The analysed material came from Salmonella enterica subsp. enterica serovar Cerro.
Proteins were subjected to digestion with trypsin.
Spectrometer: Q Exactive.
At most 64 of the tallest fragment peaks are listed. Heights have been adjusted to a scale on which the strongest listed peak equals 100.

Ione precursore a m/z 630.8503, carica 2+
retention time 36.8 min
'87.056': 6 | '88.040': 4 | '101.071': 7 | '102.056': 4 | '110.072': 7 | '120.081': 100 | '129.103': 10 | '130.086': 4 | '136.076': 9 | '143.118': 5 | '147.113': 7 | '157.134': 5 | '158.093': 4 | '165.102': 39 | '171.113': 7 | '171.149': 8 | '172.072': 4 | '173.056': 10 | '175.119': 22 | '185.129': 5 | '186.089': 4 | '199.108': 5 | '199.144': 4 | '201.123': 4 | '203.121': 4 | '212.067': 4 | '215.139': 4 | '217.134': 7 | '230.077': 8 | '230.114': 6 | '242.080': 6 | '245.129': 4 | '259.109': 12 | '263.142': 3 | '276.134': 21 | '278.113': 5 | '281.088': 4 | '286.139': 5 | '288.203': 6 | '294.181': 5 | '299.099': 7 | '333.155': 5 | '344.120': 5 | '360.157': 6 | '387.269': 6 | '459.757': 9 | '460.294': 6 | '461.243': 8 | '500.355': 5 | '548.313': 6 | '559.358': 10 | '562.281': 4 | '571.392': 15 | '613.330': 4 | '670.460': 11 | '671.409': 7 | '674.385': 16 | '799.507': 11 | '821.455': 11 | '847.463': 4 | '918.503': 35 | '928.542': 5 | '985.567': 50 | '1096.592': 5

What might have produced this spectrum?
FQGEEVALVLR
P(correct): 99%

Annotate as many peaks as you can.
175.12 (y1) | 288.20 (y2) | 387.27 (y3) | 500.36 (y4) | 571.39 (y5) | 670.46 (y6) | 799.51 (y7) | 928.54 (y8) | 985.57 (y9) | 276.13 (b2) | 333.16 (b3) | 158.09 (y1-NH3) | 1096.59 (y10-NH3) | 548.31 (y10-H2O^2) | 259.11 (b2-NH3) | 143.12 (internal VA-CO) | 157.13 (internal AL-CO) | 171.11 (internal VA) | 185.13 (internal AL) | 186.09 (internal QG) | 101.07 (Imm-Q) | 102.06 (Imm-E) | 120.08 (Imm-F)

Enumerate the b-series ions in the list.
b2 and b3.